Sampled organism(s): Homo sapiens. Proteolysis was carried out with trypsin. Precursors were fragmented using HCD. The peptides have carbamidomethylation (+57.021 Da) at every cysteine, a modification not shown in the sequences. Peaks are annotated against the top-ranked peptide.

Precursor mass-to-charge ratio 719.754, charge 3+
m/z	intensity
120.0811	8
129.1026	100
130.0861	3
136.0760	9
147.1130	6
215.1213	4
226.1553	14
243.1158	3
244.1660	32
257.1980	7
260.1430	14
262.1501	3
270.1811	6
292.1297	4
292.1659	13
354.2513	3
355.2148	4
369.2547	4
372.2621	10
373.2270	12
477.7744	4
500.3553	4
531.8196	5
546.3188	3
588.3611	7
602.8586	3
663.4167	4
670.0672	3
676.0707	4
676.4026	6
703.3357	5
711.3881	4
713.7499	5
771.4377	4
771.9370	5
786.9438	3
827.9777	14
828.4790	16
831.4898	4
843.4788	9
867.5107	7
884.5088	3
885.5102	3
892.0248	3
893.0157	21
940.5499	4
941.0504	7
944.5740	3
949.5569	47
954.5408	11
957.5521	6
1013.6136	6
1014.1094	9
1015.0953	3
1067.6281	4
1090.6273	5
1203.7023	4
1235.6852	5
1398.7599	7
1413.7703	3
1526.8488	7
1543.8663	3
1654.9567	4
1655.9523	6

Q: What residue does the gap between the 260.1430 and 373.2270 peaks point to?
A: A residue mass of 113.0841, that of leucine or isoleucine (L/I), matches the observed gap of 113.0840.

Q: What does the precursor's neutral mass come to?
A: From (m/z − 1.00728) × 3 we get 2156.240 Da.

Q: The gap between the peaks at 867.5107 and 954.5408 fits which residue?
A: The two peaks differ by 87.0301; this matches serine (S), residue mass 87.0320.

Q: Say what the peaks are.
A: 147.11 = y1 +K | 244.17 = y2 +P | 372.26 = y3 +K | 500.36 = y4 +K | 663.42 = y5 +Y | 867.51 = y7 +GF | 954.54 = y8 +S | 477.77 = y8^2 | 1067.63 = y9 +L | 786.94 = y12^2 +RWY | 843.48 = y13^2 +L | 893.02 = y14^2 +V | 949.56 = y15^2 +L | 1013.61 = y16^2 +K | 676.07 = y16^3 | 260.14 = b2 +MK | 373.23 = b3 +L | 1090.63 = b8 | 1203.70 = b9 +L | 957.55 = b15^2 | 129.10 = y1-18 | 130.09 = y1-17 | 226.16 = y2-18 | 354.25 = y3-18 | 1398.76 = y11-18 | 940.55 = y15-18^2 | 941.05 = y15-17^2 | 243.12 = b2-17 | 355.21 = b3-18 | 713.75 = precursor-18^3 | 257.20 = int. KK | 292.13 = int. SGF | 292.17 = int. YK | 120.08 = imm. F | 136.08 = imm. Y | 676.40 = y16^3 iso1 | 1014.11 = y16^2 iso1

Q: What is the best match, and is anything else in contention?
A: MKLVLRWYLSGFYKKPK
Posterior probability: 99%
Alternative assignments: none